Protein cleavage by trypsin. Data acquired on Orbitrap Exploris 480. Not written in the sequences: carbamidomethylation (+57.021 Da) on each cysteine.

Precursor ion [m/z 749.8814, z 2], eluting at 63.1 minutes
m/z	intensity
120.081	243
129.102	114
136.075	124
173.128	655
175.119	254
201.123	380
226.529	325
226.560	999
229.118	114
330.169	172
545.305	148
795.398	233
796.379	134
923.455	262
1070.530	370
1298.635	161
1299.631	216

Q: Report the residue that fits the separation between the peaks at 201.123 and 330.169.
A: Peak-to-peak difference 129.046; matches glutamate (E), residue mass 129.043.

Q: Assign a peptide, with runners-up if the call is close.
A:
1) TVEVFQSYGLAER: 99%

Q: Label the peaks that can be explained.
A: 120.081 = F immonium; 136.075 = Y immonium; 173.128 = a2; 175.119 = y1; 201.123 = b2; 229.118 = int(VE); 330.169 = b3; 545.305 = y5; 795.398 = y7; 923.455 = y8; 1070.530 = y9; 1298.635 = y11; 1299.631 = y11 13C

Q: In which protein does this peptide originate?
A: FAD-binding domain-containing protein (FOMPIDRAFT_1159493, S8ED85, Fomitopsis schrenkii), residues 58 to 70.

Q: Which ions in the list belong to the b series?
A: b2 and b3.

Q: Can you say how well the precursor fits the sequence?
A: The deviation from the calculated m/z of 749.8805 is +1.3 ppm.

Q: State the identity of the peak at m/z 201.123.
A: The ion b2 accounts for m/z 201.123: the first 2 residues (TV), charge 1+.